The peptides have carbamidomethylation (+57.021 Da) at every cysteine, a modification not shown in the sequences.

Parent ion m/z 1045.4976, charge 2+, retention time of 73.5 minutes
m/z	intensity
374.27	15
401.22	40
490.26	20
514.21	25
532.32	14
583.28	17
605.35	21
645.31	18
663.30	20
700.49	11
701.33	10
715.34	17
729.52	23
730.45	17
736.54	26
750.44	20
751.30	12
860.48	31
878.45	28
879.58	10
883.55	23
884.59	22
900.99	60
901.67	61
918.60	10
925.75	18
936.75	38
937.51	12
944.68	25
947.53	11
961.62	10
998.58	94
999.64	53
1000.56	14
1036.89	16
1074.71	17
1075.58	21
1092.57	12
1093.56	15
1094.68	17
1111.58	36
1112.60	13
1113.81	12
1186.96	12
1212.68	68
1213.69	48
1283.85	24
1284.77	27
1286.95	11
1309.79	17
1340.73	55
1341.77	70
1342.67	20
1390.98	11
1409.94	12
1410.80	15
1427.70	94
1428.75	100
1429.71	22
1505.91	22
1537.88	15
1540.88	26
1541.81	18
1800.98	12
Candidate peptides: {"MSAPYLSGATIDFMDTIEK": "firm, 99%"}
Modifications: none | Formula: C92H144N20O31S2 | Calculated monoisotopic mass: 2088.9748 Da | Precursor mass error: +2.8 ppm | Bonds covered: 13 of 18 | Neutral mass: 2088.981 Da
Labelled peaks: 490.26 y4; 532.32 b5-H2O; 605.35 y5; 645.31 b6-H2O; 663.30 b6; 736.54 y6; 750.44 b7; 751.30 b7 iso1; 860.48 b9-H2O; 878.45 b9; 879.58 b9 iso1; 883.55 y7; 900.99 y16++; 936.75 y17++; 961.62 b10-H2O; 998.58 y8; 999.64 y8 iso1; 1036.89 precursor-H2O++; 1074.71 b11-H2O; 1092.57 b11; 1111.58 y9; 1112.60 y9 iso1; 1212.68 y10; 1213.69 y10 iso1; 1283.85 y11; 1340.73 y12; 1410.80 y13-NH3; 1427.70 y13; 1428.75 y13 iso1; 1540.88 y14; 1541.81 y14 iso1; 1800.98 y16

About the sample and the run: The sample under study is from Cutibacterium granulosum DSM 20700. enzyme=trypsin. Instrument = Orbitrap Fusion Lumos; fragmentation = CID. Low-resolution MS/MS; allow 0.5 m/z on fragment masses.